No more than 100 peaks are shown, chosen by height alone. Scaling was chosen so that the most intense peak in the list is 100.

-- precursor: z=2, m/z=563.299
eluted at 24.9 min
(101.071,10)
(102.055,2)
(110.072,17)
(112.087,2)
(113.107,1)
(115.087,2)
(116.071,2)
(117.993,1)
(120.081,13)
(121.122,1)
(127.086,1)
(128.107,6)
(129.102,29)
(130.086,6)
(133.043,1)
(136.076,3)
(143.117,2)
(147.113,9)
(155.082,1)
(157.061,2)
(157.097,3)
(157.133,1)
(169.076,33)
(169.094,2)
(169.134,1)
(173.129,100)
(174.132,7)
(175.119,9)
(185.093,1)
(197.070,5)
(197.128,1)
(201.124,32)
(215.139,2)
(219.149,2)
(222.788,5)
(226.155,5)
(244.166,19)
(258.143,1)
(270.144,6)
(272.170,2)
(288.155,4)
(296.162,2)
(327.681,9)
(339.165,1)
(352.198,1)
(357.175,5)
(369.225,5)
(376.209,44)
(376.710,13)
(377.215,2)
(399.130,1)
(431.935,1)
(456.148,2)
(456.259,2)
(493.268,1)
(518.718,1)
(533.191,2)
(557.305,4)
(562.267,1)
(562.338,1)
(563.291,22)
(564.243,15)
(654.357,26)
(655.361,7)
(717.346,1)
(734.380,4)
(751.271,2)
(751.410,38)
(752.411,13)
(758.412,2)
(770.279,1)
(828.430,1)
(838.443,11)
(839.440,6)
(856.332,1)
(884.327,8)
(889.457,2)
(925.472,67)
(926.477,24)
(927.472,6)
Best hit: TVSSPPTSPRP
Reliability: 99%
Molecular formula: C48H80N14O17
Calculated monoisotopic mass: 1124.5826 Da
Bond coverage: 9 of 10
From protein: Signal recognition particle subunit SRP72 (SRP72, O76094)
Residues: 618-628
Taxon: Homo sapiens
Neutral mass: 1124.583 Da
Order taken from the database: T1-V2
Identified fragments:
mz,ion
173.13,a2
925.47,y9
376.21,y7^2
751.41,y7
201.12,b2
654.36,y6
926.48,y9 M+1
752.41,y7 M+1
376.71,y7^2 M+1
838.44,y8
327.68,y6^2
174.13,a2 M+1
655.36,y6 M+1
270.14,b3-H2O
927.47,y9 M+2
839.44,y8 M+1
369.23,y3
357.18,b4-H2O
557.31,y5
734.38,y7-NH3
288.16,b3
157.10,int(SP-CO)
456.26,y4
116.07,y1
377.22,y7^2 M+2
296.16,int(PPT)
112.09,imm(R-NH3)
272.17,y2
185.09,int(SP)
352.20,y3-NH3

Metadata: organism=Homo sapiens. Sample details: material: liver tissue; method: LC-MS/MS, Q Exactive HF. The fragments were produced by HCD.